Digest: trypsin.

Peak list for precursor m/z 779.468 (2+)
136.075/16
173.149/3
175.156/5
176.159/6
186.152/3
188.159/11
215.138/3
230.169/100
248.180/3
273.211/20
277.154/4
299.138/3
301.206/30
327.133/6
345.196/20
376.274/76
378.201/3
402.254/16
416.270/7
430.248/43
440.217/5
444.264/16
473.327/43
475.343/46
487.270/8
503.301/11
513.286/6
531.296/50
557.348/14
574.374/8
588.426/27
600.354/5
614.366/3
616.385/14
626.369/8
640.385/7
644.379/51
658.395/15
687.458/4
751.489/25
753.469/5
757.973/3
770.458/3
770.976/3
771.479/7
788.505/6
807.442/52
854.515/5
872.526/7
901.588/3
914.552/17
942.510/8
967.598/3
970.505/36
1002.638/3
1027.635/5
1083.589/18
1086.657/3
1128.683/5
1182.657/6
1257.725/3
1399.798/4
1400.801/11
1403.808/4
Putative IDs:
* [TMT6plex]-AETLYYIVK[TMT6plex] (almost certain, 99%)
Modifications: a TMT 6/10/11-plex tag on the N-terminus and a TMT 6/10/11-plex tag on K9
Bonds covered: 8 of 8
Residues whose order the peaks leave open: none
Fragment ions:
ion	m/z
immonium Y	136.075
TL internal	215.138
cleaved tag	230.169
a1	273.211
LY internal	277.154
YY-CO internal	299.138
b1	301.206
YY internal	327.133
y1	376.274
TLY internal	378.201
a2	402.254
b2	430.248
LYY internal	440.217
y2	475.343
a3	503.301
b3-H2O	513.286
b3	531.296
y3	588.426
a4	616.385
b4-H2O	626.369
b4	644.379
y4	751.489
precursor-H2O++	770.458
b5	807.442
y5	914.552
a6	942.510
b6	970.505
y6	1027.635
b7	1083.589
y7	1128.683
b8	1182.657
y8	1257.725
Probable co-eluting peptide: [TMT6plex]-DVLTITLTPK[TMT6plex] (2+), giving b2 444.264, y2 473.327, b3 557.348, y3 574.374, b4 658.395, y4 687.458, b5 771.479, y5 788.505, b6 872.526, y6 901.588, y7 1002.638, b8 1086.657